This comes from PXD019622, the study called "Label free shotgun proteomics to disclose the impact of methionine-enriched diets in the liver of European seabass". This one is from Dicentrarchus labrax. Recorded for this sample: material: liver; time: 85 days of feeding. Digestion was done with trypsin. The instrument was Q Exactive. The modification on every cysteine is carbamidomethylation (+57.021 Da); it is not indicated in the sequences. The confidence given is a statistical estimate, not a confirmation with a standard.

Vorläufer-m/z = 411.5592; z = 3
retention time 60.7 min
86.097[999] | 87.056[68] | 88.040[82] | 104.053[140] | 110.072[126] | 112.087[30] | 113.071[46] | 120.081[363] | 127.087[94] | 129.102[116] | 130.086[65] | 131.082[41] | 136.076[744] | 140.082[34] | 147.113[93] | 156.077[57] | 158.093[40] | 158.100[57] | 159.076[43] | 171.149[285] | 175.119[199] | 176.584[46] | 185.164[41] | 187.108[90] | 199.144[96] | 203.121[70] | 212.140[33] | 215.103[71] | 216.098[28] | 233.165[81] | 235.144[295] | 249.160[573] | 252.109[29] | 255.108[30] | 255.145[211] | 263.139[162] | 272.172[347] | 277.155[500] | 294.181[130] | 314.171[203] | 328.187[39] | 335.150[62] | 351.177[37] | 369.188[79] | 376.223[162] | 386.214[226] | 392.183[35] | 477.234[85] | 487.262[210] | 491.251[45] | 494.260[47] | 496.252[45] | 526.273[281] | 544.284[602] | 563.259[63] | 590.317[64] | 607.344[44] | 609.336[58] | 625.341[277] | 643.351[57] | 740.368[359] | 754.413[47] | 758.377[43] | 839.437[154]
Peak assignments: 86.097 = imm(L/I), 136.076 = imm(Y), 544.284 = y(5), 249.160 = a(2), 277.155 = b(2), 740.368 = y(7)-H2O, 272.172 = y(2), 235.144 = int(YV-CO), 171.149 = int(VV-CO), 526.273 = y(5)-H2O, 625.341 = y(6)-H2O, 386.214 = y(3), 255.145 = y(2)-NH3, 487.262 = y(4), 314.171 = int(VVD), 175.119 = y(1), 376.223 = b(3), 263.139 = int(YV), 839.437 = y(8)-H2O, 199.144 = int(VV), 187.108 = int(VD-CO), 477.234 = int(YVVD), 88.040 = imm(D), 369.188 = y(3)-NH3, 215.103 = int(VD), 87.056 = imm(N), 590.317 = b(5), 643.351 = y(6), 758.377 = y(7), 159.076 = int(GT), 131.082 = int(GT-CO), 158.093 = y(1)-NH3, 112.087 = imm(R-NH3), 216.098 = int(TN)
Call: IYVVDVGTNPR
Match probability: 99%
PTMs: none
Theoretical neutral mass: 1231.6561 Da
Error: -0.3 ppm
Protein: Methanethiol oxidase (selenbp1, A0A8C4DN00)
Taxon: Dicentrarchus labrax
Observed mass: 1231.656 Da
Order taken from the database: I1-Y2